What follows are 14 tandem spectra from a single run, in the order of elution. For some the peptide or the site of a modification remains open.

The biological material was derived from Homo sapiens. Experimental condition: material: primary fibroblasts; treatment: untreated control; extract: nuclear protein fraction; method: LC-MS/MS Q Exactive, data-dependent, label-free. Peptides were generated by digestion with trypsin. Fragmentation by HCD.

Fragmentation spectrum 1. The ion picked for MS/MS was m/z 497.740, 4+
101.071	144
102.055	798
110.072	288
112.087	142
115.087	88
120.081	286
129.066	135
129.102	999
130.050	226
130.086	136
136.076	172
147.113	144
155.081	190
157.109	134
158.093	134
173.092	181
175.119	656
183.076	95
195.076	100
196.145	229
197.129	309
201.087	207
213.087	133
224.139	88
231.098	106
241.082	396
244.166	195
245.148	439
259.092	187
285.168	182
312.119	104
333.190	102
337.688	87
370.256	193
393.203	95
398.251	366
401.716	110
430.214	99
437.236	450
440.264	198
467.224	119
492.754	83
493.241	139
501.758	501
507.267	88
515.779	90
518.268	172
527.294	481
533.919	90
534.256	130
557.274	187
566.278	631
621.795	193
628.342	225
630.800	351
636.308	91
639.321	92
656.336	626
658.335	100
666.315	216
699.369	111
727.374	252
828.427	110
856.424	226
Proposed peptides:
1. RQLEEAEEEAQRANASR picked at isotope +1	very likely
Fragment assignments:
102.055  imm(E)
175.119  y1
566.278  y10++
656.336  b5
501.758  y9++
527.294  b4
437.236  y8++
241.082  EE-H2O internal
398.251  b3
630.800  y11++
727.374  b6
856.424  b7
628.342  a5
666.315  y12++
201.087  EA internal
370.256  a3
621.795  y11-H2O++
259.092  EE internal
557.274  y10-H2O++
285.168  b2
173.092  EA-CO internal
518.268  y5
101.071  imm(Q)
112.087  imm(R-NH3)
158.093  y1-NH3
157.109  y1-H2O
401.716  y7++
828.427  a7
231.098  EE-CO internal
333.190  y3
183.076  EA-H2O internal
393.203  y7-NH3++
337.688  y6++
492.754  y9-H2O++

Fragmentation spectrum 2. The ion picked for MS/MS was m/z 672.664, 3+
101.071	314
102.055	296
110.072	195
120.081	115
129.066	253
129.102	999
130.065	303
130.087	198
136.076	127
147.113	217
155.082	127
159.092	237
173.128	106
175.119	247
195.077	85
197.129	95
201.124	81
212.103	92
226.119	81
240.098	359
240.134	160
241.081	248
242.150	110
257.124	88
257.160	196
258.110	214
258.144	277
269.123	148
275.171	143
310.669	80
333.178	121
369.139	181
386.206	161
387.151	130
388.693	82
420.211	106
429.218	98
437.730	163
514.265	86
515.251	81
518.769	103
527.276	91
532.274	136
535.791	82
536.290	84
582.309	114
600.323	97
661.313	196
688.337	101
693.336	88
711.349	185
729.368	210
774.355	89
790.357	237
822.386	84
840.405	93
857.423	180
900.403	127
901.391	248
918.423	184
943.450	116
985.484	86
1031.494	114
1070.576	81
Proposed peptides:
1. ERKWEQQLQEEQEQK	near certain
Fragment assignments:
129.102  y1-H2O
240.098  EQ-H2O internal
101.071  imm(Q)
102.055  a1
258.144  y2-NH3
901.391  y7-NH3
790.357  y6
159.092  imm(W)
147.113  y1
258.110  EQ internal
729.368  b5
130.087  y1-NH3
257.160  y2-H2O
661.313  y5
711.349  b5-H2O
918.423  y7
369.139  QEE-H2O internal
857.423  b6
386.206  y3-H2O
269.123  b2-NH3
275.171  y2
532.274  y4
387.151  QEE internal
900.403  y7-H2O
582.309  b4-H2O
1031.494  y8
242.150  QL internal
420.211  b6-H2O++
429.218  b6++
600.323  b4
840.405  b6-NH3
257.124  QQ internal
985.484  b7
514.265  y4-H2O
515.251  y4-NH3

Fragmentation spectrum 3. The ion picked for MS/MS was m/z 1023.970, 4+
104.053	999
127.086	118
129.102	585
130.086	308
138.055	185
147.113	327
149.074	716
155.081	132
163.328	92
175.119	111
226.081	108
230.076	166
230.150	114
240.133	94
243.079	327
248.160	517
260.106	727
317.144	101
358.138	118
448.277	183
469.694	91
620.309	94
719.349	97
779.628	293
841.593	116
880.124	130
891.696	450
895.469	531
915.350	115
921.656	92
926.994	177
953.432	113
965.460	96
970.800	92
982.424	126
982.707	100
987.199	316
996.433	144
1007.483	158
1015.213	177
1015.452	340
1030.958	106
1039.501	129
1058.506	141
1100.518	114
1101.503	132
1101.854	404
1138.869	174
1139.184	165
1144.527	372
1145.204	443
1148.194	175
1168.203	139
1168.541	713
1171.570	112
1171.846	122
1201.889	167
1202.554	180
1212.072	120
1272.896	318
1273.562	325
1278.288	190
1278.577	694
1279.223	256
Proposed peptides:
1. MQNDTAENETTEKEEKSESRQERYEIEETETVTK picked at isotope +1	very likely
Fragment assignments:
104.053  imm(M)
260.106  b2
1168.541  y29+++ 13C
129.102  y1-H2O
248.160  y2
1144.527  y28+++
147.113  y1
243.079  b2-NH3
130.086  y1-NH3
448.277  y4
1201.889  y30+++
1168.203  y29+++
1101.503  y27+++
230.150  y2-H2O
1171.570  y19++

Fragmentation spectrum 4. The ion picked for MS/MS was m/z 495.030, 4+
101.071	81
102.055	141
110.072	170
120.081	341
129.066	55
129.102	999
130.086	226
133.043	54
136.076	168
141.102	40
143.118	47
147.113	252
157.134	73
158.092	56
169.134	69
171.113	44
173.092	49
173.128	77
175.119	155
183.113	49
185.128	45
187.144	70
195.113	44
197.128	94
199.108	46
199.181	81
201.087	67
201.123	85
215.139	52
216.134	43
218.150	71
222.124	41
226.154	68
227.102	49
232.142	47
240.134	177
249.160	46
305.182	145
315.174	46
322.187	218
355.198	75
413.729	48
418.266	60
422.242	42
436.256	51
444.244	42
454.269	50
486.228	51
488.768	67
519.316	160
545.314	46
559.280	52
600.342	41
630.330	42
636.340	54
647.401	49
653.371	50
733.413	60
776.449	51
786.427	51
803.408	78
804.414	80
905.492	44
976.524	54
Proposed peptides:
1. QKKFDQLLAEEKTISAK	near certain
Fragment assignments:
129.102  y1-H2O
120.081  b2-H2O++
147.113  y1
130.086  y1-NH3
240.134  b2-NH3
519.316  y5
305.182  y3
102.055  imm(E)
201.123  y2-NH3
101.071  a1
218.150  y2
488.768  y9++
418.266  y4
976.524  y9
776.449  y7
647.401  y6
315.174  b5-H2O++
545.314  y10++
905.492  y8
444.244  b11+++
630.330  b5-NH3

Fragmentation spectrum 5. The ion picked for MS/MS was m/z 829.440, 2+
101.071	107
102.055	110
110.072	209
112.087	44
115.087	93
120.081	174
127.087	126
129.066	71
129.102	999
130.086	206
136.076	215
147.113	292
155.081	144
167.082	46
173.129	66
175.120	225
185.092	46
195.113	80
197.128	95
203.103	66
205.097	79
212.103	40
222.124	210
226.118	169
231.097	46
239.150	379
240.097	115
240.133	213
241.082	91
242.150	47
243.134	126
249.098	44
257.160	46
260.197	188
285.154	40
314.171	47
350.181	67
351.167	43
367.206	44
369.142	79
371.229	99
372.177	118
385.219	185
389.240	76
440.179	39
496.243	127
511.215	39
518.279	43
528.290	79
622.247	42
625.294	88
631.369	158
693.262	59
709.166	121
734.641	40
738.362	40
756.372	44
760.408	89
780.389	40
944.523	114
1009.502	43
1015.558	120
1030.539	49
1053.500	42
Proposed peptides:
1. QKQQEAALELEELK picked at isotope +1	likely
2. QKQQ[Deamidated]EAALELEELK	long shot
Fragment assignments, assuming the first:
129.102  y1-H2O
239.150  b2-H2O
147.113  y1
240.133  b2-NH3
130.086  y1-NH3
260.197  y2
385.219  b3
631.369  y5
496.243  b4-NH3
1015.558  y9
372.177  ELE internal
944.523  y8
102.055  imm(E)
101.071  a1
371.229  y3-H2O
760.408  y6
625.294  b5-NH3
389.240  y3
314.171  ALE internal
257.160  b2
367.206  b3-H2O
518.279  y4
1009.502  b9-NH3

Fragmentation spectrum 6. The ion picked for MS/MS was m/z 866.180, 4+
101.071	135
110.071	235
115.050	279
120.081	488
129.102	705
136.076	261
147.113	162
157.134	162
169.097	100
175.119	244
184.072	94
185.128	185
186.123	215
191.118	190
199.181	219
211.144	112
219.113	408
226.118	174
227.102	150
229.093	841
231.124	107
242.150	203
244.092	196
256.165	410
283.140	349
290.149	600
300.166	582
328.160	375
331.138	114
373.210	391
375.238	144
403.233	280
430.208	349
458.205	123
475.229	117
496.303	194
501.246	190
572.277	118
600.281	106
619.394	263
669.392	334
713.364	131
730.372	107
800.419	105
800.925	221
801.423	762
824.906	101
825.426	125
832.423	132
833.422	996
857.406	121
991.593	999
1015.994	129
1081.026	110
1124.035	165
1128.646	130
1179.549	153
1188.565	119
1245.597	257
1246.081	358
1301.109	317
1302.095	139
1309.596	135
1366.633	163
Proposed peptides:
1. GGNVFAALIQDQSEEEEEEEKHPPKPAKPEK picked at isotope +1	very likely
Fragment assignments:
991.593  y9
229.093  b3
129.102  y1-H2O
290.149  FAA internal
300.166  a4
120.081  imm(F)
256.165  AAL internal
373.210  y3
328.160  b4
669.392  y6
1301.109  y22-NH3++
403.233  FAAL internal
115.050  b2
619.394  PPKPAK internal
1245.597  y21++
110.071  imm(H)
242.150  y4-H2O++
496.303  y9++
1124.035  y19++
147.113  y1
1179.549  y20-NH3++
101.071  imm(Q)
1309.596  y22++
713.364  b8-NH3
1128.646  y10
1015.994  y17++
458.205  b5-NH3
475.229  b5
600.281  b7-NH3

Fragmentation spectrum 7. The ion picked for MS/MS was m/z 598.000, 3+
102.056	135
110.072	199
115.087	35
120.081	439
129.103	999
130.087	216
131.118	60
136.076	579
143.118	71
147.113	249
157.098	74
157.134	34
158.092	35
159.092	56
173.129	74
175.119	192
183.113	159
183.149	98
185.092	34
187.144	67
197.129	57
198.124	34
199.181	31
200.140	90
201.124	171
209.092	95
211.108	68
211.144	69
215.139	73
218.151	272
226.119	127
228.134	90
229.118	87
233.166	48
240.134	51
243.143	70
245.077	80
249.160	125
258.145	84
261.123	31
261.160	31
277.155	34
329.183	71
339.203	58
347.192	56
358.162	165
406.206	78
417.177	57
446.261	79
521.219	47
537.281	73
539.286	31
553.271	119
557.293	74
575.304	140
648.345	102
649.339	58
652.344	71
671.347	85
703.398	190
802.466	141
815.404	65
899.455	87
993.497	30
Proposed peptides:
1. INKYLDEIVKEVEAK picked at isotope +1	very likely
Fragment assignments:
129.103  y1-H2O
136.076  imm(Y)
218.151  y2
147.113  y1
130.087  y1-NH3
703.398  y6
201.124  y2-NH3
358.162  LDE internal
802.466  y7
575.304  y5
102.056  imm(E)
200.140  a2
228.134  b2
446.261  y4
406.206  NKY internal
557.293  y5-H2O
329.183  y3-H2O
211.108  b2-NH3
339.203  b3-NH3
347.192  y3

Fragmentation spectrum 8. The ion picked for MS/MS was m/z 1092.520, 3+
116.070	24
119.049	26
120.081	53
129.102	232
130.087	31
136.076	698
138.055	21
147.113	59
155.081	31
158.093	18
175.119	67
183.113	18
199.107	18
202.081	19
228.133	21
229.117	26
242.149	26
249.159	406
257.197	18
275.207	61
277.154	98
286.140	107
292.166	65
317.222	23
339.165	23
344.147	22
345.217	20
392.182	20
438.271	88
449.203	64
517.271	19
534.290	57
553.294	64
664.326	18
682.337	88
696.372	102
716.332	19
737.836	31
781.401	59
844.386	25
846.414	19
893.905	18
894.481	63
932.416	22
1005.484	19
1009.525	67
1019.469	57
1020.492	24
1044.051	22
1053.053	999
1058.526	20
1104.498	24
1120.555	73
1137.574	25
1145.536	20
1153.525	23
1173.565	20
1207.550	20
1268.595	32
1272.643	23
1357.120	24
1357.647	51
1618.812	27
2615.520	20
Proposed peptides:
1. YLDGLTAERTSQNSELNN[Deamidated]MQDLVEDYKK	long shot
2. YLDGLTAERTSQN[Deamidated]SELNNMQDLVEDYKK	long shot
3. YLDGLTAERTSQNSELN[Deamidated]NMQDLVEDYKK	long shot
4. YLDGLTAERTSQNSELNNMQDLVEDYKK picked at isotope +1	long shot
Fragment assignments, assuming the first:
136.076  imm(Y)
249.159  a2
129.102  y1-H2O
286.140  LDG internal
277.154  b2
682.337  y5
438.271  y3
1120.555  b10
1009.525  y8
292.166  YK internal
449.203  b4
553.294  y4
894.481  y7
275.207  y2
147.113  y1
781.401  y6
1357.647  y23++
1268.595  y10
130.087  y1-NH3
229.117  LD internal
1137.574  y9
344.147  VED internal
228.133  LN internal
392.182  b3
202.081  NS internal
664.326  y5-H2O
257.197  y2-H2O

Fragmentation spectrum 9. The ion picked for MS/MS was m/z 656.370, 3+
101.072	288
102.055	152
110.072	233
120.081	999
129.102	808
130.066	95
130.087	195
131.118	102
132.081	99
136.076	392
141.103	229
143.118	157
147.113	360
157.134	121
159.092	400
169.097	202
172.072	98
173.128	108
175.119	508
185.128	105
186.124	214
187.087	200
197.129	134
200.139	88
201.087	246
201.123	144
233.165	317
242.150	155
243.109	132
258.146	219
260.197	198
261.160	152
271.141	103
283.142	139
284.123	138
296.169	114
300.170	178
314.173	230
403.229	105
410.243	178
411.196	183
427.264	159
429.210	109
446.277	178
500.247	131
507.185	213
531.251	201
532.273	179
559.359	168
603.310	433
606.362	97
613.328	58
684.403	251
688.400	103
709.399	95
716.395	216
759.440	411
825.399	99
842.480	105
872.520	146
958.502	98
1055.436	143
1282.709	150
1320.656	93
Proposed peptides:
1. SGIQGKIPAN[Deamidated]QLAELWLK	toss-up
2. SGIQGKIPANQ[Deamidated]LAELWLK	long shot
3. SGIQGKIPANQLAELWLK picked at isotope +1	long shot
Fragment assignments, assuming the first:
129.102  y1-H2O
759.440  y6
159.092  imm(W)
147.113  y1
101.072  imm(Q)
684.403  b7
314.173  LAE internal
258.146  b3
260.197  y2
130.087  y1-NH3
446.277  y3
559.359  y4
427.264  IQGK internal
102.055  imm(E)
872.520  y7
284.123  PAN[Deamidated] internal
500.247  AELW internal
688.400  y5

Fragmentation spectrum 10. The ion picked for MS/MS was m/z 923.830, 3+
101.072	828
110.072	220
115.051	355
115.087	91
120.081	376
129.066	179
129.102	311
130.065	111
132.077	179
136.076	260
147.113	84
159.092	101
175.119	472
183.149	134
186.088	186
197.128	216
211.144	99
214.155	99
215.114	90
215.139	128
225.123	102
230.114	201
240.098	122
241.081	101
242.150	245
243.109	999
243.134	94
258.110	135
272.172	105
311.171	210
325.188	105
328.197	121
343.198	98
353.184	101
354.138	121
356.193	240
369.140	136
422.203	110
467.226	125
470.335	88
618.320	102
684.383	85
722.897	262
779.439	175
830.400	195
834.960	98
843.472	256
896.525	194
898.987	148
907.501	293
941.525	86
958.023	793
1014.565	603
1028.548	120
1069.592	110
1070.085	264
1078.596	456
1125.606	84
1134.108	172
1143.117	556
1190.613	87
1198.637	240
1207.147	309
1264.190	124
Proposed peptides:
1. GGQLQEQLTQQLSQALSSAVAGRLER picked at isotope +1	very likely
Fragment assignments:
243.109  b3
101.072  imm(Q)
958.023  y18++
1014.565  y19++
1143.117  y21++
175.119  y1
1078.596  y20++
115.051  b2
1207.147  y22++
907.501  y17++
1070.085  y20-NH3++
722.897  y14++
843.472  y16++
242.150  QL internal
356.193  b4
1198.637  y22-NH3++
197.128  LT-H2O internal
230.114  TQ internal
186.088  GQ internal
129.066  AG internal
779.439  y15++
1134.108  y21-H2O++
898.987  y17-NH3++
258.110  QE internal
215.139  LT internal
467.226  b5-NH3
240.098  QE-H2O internal
328.197  a4
1028.548  y10-NH3
1069.592  y20-H2O++
325.188  QLT-H2O internal
225.123  LE-H2O internal
214.155  QL-CO internal
834.960  y16-NH3++
343.198  QLT internal
243.134  LE internal
215.114  a3
941.525  y9-NH3
684.383  y6-NH3

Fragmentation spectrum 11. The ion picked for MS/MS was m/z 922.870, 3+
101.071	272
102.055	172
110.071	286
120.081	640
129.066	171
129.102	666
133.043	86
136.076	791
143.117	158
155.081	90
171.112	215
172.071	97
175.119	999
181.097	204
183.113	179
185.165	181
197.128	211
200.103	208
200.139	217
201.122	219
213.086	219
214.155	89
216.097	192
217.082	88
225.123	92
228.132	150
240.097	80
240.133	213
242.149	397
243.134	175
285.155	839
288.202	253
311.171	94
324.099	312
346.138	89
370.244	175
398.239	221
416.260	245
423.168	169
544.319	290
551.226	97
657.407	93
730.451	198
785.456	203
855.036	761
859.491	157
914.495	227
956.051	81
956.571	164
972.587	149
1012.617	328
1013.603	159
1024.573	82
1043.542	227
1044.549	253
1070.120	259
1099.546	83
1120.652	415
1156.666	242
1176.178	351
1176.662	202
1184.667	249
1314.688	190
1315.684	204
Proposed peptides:
1. IGNLQTDLSDGLRLIALLEVLSQKR picked at isotope +1	very likely
Fragment assignments:
175.119  y1
285.155  b3
855.036  y15++
1120.652  y20++
1176.178  y21-NH3++
1012.617  y18++
101.071  imm(Q)
1070.120  y19++
1184.667  y21++
398.239  b4
171.112  b2
730.451  y6
370.244  a4
102.055  imm(E)
143.117  a2
859.491  y7
972.587  y8

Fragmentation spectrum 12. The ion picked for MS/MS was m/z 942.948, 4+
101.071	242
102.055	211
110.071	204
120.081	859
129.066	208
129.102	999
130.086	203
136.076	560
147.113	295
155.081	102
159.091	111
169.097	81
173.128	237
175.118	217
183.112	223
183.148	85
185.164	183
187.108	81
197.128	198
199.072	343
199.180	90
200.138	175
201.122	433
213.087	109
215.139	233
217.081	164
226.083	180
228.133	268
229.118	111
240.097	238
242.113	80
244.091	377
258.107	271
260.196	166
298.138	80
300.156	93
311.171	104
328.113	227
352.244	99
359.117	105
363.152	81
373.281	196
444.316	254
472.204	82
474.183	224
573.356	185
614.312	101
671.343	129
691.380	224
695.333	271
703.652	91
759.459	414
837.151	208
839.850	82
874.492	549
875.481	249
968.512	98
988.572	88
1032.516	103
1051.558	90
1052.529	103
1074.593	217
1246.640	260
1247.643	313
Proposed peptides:
1. DTEQVDNWM[Oxidation]SKQEAFLLNEDLGDSLDSVEALLK	very likely
Fragment assignments:
129.102  y1-H2O
120.081  imm(F)
874.492  y8
759.459  y7
199.072  b2-H2O
1247.643  y12 13C
147.113  y1
1246.640  y12
444.316  y4
101.071  imm(Q)
328.113  b3-H2O
474.183  b4
1074.593  y10
102.055  imm(E)
130.086  y1-NH3
373.281  y3
573.356  y5
260.196  y2
217.081  b2
159.091  imm(W)
359.117  NED internal
300.156  VEA internal
472.204  EQVD internal
839.850  b14++

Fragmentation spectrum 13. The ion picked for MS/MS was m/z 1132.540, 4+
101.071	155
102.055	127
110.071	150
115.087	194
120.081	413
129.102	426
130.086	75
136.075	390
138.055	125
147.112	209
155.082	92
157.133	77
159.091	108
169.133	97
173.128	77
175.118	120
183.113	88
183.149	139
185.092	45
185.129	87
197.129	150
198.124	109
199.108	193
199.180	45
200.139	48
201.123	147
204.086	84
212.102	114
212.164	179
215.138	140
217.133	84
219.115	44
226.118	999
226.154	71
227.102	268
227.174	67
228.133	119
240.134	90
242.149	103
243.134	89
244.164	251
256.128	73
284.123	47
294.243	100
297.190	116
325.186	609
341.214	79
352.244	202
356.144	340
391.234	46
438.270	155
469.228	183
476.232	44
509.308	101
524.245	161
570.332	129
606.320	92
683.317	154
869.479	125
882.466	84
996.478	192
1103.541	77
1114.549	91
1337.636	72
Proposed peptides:
1. EAMQQ[Deamidated]ADDWLGVPQVIAPEEIVDPNVDEHSVMTYLSQFPK	long shot
2. EAMQQADDWLGVPQ[Deamidated]VIAPEEIVDPNVDEHSVMTYLSQFPK	long shot
3. EAMQ[Deamidated]QADDWLGVPQVIAPEEIVDPNVDEHSVMTYLSQFPK	long shot
4. EAMQQADDWLGVPQVIAPEEIVDPNVDEHSVMTYLSQFPK picked at isotope +1	long shot
Fragment assignments, assuming the first:
325.186  VPQ internal
129.102  y1-H2O
120.081  imm(F)
136.075  imm(Y)
356.144  PEE internal
244.164  y2
147.112  y1
996.478  y17++
469.228  PEEI internal
438.270  PQVI internal
101.071  imm(Q)
110.071  imm(H)
102.055  a1
159.091  imm(W)
509.308  PQVIA internal
606.320  y5
1114.549  y9
882.466  y7
130.086  y1-NH3
1337.636  y23++
226.154  y2-H2O
391.234  y3

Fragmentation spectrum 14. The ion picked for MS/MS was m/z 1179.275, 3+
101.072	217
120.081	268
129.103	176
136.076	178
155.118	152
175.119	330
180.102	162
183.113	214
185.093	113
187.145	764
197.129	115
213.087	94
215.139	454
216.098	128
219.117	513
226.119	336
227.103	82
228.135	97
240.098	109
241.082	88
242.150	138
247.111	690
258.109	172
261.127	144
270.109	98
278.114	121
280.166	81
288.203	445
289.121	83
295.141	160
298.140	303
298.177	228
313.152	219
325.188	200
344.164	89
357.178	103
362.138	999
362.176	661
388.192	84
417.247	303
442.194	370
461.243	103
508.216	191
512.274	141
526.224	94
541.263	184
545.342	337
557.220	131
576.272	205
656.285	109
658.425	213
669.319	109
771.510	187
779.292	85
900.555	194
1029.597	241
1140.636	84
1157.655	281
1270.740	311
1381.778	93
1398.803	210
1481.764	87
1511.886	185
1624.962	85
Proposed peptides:
1. TLM[Oxidation]VDPSQEVQENYNFLLQLQEELLKELR	near certain
Fragment assignments:
362.138  M[Oxidation]VD internal
187.145  a2
247.111  M[Oxidation]V internal
362.176  b3
219.117  M[Oxidation]V-CO internal
215.139  b2
288.203  y2
442.194  PSQE internal
545.342  y4
175.119  y1
1270.740  y10
417.247  y3
1157.655  y9
120.081  imm(F)
1029.597  y8
298.177  b3-CH4SO
313.152  PSQ internal
101.072  imm(Q)
658.425  y5
1398.803  y11
576.272  b5
900.555  y7
771.510  y6
1511.886  y12
541.263  PSQEV internal
136.076  imm(Y)
258.109  QE internal
295.141  PSQ-H2O internal
261.127  LM[Oxidation] internal
512.274  b5-CH4SO
242.150  LQ internal
216.098  SQ internal
278.114  NY internal
197.129  b2-H2O
185.093  PS internal
669.319  PSQEVQ internal
240.098  QE-H2O internal
357.178  QEV internal
461.243  b4
228.135  VQ internal
213.087  DP internal
1381.778  y11-NH3
344.164  b3-H2O
1624.962  y13
1140.636  y9-NH3